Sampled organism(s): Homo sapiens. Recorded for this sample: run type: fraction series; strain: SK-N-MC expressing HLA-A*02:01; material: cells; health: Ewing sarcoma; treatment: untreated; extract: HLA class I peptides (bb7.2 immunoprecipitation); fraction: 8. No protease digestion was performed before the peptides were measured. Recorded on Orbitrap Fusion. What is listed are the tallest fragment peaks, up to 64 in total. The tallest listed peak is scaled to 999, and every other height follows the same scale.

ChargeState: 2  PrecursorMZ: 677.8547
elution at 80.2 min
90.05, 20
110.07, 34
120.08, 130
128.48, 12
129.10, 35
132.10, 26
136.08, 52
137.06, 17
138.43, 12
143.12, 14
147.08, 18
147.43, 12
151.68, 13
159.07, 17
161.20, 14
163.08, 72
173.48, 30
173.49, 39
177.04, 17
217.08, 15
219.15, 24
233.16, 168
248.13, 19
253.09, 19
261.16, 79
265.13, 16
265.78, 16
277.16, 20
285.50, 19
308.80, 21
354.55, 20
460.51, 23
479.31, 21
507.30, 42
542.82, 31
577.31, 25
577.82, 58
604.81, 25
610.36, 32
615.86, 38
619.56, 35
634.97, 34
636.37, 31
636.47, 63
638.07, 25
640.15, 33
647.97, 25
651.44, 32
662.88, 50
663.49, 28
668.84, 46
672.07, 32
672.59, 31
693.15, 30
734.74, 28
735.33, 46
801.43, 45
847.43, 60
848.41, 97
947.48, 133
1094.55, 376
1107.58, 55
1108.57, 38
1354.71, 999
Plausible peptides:
- FIFVLRDTDTGA	firm
Chemical formula: C62H95N15O19; Precursor error: +1.5 ppm; Bond coverage: 7 of 11
Matched peaks:
- 90.05: y1
- 120.08: immonium F
- 147.08: y2
- 233.16: a2
- 248.13: y3
- 261.16: b2
- 479.31: a4
- 507.30: b4
- 604.81: b10^2
- 668.84: p-18^2
- 735.33: y7
- 848.41: y8
- 947.48: y9
- 1094.55: y10
- 1107.58: b9
- 1354.71: p